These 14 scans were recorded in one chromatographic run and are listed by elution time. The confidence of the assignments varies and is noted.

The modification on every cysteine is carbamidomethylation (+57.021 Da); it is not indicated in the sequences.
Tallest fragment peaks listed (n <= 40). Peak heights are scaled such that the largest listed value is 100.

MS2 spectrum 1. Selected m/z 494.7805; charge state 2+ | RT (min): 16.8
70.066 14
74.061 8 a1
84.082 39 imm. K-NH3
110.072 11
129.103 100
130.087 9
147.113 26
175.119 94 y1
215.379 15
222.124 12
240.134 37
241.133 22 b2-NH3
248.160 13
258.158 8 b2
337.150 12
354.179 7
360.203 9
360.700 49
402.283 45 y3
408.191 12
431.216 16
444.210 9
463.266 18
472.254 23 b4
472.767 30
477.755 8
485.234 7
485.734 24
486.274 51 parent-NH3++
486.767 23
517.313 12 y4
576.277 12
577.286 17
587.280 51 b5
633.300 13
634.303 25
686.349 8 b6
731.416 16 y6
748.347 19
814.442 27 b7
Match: TRVDDVKR, 0.99
Formula: C40H73N15O14 | Protein match: RRM domain-containing protein (Esi_0212_0057, D7FRC3)

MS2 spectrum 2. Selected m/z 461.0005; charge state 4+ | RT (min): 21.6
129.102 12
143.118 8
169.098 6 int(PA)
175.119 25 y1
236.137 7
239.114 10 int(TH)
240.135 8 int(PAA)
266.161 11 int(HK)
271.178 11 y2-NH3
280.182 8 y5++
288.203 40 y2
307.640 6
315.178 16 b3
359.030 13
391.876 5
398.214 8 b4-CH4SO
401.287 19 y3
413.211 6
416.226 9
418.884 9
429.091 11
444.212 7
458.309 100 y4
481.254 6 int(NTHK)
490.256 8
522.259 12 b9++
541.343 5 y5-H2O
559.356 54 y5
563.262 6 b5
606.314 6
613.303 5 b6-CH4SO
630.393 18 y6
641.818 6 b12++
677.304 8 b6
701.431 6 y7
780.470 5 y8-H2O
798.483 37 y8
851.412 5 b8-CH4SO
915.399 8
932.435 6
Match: RGTM[+15.9949]TNTHKPAATGIIR, 0.98
Formula: C76H133N27O24S | Protein match: 40S ribosomal protein S19 (Esi_0187_0055, D7FP92)

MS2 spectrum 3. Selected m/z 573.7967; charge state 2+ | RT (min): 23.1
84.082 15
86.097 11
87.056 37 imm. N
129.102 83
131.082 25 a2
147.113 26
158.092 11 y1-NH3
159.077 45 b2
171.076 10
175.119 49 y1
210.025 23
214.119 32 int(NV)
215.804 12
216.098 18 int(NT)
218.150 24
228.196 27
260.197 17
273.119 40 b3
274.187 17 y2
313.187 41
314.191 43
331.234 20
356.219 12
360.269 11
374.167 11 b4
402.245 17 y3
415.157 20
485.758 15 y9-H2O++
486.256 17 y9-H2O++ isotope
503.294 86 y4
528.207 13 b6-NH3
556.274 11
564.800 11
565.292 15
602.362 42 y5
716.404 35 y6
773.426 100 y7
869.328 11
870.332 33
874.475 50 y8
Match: TGNTGNVTQVR, 0.99
Formula: C45H79N17O18 | Protein match: 40S ribosomal protein S28 (Esi_0216_0041, D7FRM9)

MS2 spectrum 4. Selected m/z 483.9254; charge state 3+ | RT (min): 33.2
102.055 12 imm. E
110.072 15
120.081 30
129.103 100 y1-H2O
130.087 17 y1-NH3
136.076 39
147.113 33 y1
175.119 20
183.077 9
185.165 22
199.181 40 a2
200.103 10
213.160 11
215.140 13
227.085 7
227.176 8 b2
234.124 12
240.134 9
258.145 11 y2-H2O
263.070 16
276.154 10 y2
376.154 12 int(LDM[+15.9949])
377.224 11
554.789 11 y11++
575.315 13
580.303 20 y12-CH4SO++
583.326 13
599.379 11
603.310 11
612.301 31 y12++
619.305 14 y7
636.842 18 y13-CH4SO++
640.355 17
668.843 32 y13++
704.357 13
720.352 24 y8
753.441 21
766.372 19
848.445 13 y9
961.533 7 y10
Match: ILDM[+15.9949]IKTGGASAEK, 0.99
Formula: C61H108N16O22S | Protein match: 60S ribosomal protein L36 (Esi_0200_0017, D7FQH6)

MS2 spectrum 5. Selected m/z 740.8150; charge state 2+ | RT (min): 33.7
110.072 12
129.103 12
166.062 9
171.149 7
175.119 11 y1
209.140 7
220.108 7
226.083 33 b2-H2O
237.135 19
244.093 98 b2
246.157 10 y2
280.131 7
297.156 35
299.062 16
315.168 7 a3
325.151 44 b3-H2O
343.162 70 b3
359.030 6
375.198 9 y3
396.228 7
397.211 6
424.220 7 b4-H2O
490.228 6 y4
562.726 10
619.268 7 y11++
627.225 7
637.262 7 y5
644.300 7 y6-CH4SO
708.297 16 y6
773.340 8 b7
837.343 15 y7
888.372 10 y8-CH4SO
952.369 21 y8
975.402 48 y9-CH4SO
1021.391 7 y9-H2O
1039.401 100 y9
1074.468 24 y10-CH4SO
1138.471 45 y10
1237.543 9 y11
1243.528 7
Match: ENVVSDEAM[+15.9949]DEAR, 0.99
Formula: C57H93N17O27S | Protein match: protochlorophyllide reductase (POR, D8LBZ8)

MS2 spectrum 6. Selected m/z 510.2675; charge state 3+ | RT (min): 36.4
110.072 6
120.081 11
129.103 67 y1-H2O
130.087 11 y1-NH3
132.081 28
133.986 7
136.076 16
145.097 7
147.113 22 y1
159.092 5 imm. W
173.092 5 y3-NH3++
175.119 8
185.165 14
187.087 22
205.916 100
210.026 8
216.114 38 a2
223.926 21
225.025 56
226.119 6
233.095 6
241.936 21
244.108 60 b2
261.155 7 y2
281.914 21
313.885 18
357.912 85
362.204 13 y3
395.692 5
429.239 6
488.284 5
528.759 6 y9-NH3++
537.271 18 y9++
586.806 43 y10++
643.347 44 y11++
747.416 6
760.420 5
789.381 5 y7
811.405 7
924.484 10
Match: GWIVQRPNTDTNK, 0.99
Formula: C66H105N21O21 | Protein match: PsbP C-terminal domain-containing protein (Esi_0368_0002, D8LLI1)

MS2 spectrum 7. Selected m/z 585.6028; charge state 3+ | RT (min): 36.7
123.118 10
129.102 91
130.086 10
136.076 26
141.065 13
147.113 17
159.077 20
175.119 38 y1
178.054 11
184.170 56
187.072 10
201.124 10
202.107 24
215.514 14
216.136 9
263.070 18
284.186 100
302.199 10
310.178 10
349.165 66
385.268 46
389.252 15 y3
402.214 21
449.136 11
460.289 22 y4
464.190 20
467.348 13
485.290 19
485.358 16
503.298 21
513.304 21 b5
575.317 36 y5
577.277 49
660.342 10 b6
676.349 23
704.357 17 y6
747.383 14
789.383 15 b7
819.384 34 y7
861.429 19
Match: KVDGLM[+15.9949]EM[+15.9949]DEDATIR, 0.99
Formula: C70H119N19O29S2 | Protein match: Proteasome subunit alpha type (Esi_0188_0013, D7FPB2)

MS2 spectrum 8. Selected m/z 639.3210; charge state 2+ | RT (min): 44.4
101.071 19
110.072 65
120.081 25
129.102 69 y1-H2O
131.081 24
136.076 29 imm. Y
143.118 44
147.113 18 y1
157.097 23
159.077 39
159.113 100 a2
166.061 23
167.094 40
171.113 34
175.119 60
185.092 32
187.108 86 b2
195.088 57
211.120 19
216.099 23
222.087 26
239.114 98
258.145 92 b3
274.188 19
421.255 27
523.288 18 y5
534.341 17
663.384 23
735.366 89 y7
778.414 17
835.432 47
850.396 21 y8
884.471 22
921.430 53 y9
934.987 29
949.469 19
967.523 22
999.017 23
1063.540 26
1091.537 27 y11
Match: SVAVADPDGYGVK, 0.99
Formula: C56H88N14O20 | Protein match: VOC domain-containing protein (Esi_0099_0038, D8LU98)
Probable second peptide in the scan: TGGGGNGDELFVR, charge 2, m/z 639.81; its peaks: 159.077 (b2), 175.119 (y1), 216.099 (b3), 274.188 (y2), 421.255 (y3), 534.341 (y4), 663.384 (y5), 778.414 (y6), 835.432 (y7), 949.469 (y8)

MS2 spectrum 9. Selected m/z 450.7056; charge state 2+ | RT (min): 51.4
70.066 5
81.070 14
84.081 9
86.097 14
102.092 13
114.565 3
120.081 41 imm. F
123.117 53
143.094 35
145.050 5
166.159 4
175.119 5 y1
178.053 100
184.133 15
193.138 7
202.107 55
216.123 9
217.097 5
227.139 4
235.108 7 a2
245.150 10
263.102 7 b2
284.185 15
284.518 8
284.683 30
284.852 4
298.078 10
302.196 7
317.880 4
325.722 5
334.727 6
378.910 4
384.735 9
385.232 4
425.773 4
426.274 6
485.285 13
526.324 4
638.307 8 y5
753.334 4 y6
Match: FDANFMR, 0.90
Formula: C40H57N11O11S | Protein match: Inositol 2-dehydrogenase (Esi_0022_0162, D8LIK6)

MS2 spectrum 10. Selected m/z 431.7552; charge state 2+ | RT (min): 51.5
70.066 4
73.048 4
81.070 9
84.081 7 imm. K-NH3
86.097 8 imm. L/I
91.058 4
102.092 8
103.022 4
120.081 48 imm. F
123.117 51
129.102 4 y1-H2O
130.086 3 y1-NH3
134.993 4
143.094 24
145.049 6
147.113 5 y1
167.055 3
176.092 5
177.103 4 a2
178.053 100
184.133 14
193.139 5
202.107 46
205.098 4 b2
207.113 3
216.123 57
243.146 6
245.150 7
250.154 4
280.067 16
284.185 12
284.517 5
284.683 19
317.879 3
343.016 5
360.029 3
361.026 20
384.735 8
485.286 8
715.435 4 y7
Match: FGGVEIIK, 0.90
Formula: C41H67N9O11 | Protein match: Mitochondrial carrier family (Esi_0143_0002, D7FKA9)

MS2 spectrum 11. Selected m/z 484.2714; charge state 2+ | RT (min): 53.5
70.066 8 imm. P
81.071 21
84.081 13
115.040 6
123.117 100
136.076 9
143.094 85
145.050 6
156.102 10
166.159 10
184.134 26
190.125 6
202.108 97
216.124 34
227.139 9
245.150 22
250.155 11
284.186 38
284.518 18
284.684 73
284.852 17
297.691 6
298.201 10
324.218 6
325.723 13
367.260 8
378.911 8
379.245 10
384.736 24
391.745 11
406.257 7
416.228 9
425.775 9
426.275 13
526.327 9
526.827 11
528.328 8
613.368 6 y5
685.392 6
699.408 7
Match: APWVEPLR, 0.60

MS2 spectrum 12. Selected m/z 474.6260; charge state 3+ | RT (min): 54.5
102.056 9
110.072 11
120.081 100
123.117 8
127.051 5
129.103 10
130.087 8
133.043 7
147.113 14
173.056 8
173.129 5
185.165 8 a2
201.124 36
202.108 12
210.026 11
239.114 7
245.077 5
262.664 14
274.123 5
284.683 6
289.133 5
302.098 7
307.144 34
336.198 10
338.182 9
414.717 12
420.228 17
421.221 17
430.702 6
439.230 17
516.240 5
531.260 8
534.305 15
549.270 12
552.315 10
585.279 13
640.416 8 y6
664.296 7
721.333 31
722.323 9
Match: IVPGWTKPIVVGR, 0.60
Probable second peptide in the scan: SLHTLFGDELCK, charge 3, m/z 473.90; its peaks: 147.113 (y1), 201.124 (b2), 307.144 (y2), 338.182 (b3), 420.228 (y3), 439.230 (b4), 549.270 (y4), 552.315 (b5), 664.296 (y5)

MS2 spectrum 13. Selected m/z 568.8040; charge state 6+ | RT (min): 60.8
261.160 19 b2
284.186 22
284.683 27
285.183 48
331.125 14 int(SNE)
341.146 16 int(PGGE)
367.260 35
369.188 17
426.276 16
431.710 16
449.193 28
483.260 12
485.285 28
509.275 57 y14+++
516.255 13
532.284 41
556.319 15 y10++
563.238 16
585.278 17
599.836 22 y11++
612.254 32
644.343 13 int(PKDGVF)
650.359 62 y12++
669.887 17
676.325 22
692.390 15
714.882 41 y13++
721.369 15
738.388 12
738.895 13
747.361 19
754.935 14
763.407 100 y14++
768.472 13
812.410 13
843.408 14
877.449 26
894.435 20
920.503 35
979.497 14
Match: IFPGGEIQFLHPKDGVFPETSNEGRVPVGKR, 0.60

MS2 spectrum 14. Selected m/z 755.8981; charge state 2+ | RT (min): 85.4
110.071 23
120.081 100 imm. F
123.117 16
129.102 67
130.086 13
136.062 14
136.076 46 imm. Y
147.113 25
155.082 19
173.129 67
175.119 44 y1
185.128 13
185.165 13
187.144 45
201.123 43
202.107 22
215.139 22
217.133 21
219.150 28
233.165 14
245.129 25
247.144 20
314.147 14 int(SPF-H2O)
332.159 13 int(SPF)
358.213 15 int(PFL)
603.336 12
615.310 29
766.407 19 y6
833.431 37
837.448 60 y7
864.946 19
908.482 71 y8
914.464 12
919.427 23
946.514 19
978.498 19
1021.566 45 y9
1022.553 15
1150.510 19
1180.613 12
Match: ASSPFLAAYSDLLR, 0.90
Formula: C69H107N17O21 | Protein match: Tripeptidyl-peptidase 2 (Esi_0004_0272, D8LMK5)

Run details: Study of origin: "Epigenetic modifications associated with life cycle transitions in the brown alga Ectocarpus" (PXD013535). The specimen is from Ectocarpus siliculosus. Histones acid-extracted from isolated nuclei, TCA-precipitated, separated on 14% SDS-PAGE; bands excised and digested with trypsin/LysC (or chymotrypsin, ArgC, elastase); nanoLC-MS/MS on Q Exactive HF-X or TripleTOF 6600, Mascot search. Recorded for this sample: strain: Ec32; material: histones from isolated nuclei; extract: acid-extracted histones, SDS-PAGE gel band, protease digest. The protease used was trypsin. Acquisition details: instrument Q Exactive HF-X, fragmentation HCD.